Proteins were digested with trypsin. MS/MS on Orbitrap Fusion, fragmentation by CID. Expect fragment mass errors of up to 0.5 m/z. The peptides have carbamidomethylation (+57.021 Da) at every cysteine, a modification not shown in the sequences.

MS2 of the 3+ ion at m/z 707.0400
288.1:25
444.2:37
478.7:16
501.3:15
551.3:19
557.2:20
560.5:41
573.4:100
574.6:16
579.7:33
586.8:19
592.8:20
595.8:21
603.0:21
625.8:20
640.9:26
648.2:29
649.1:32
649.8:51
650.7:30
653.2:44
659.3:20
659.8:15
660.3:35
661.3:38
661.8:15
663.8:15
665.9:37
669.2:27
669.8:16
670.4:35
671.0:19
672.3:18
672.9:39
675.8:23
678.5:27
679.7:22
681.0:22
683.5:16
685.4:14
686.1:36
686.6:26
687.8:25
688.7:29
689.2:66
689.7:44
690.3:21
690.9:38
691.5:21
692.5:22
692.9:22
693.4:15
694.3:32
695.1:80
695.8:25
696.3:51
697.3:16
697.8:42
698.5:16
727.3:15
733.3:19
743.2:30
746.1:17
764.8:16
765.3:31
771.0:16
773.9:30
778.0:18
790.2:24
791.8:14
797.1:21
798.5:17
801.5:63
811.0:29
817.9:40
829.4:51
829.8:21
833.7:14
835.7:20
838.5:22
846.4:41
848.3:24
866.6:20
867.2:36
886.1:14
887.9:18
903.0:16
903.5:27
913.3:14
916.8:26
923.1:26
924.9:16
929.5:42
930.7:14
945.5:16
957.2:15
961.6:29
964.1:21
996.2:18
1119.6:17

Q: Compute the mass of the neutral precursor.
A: Using (m/z − 1.00728) × 3, the mass is 2118.098 Da.

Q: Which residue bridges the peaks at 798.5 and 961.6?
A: The two peaks differ by 163.1; this matches tyrosine (Y), residue mass 163.1.

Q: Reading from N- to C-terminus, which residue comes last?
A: Arginine, R.

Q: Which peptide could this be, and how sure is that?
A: AGDAIEKLYGTAQDIEGVIR (99%)

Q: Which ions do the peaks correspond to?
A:
288.1,y2
444.2,y4
551.3,y10++ or b11-H2O++
557.2,b6
560.5,b11++
573.4,y5
574.6,y5 13C
579.7,y11++
595.8,b12++
660.3,b13++
661.3,y12++
685.4,b7
773.9,b15++
798.5,b8
801.5,y7
838.5,b16++
846.4,y15++
867.2,b17++
903.0,y16++
929.5,y8
930.7,y8 13C
961.6,b9
996.2,y18++
1119.6,b11

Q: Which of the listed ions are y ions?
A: y2, y4, y5, y7, y8, y11, y12, y15, y16 and y18.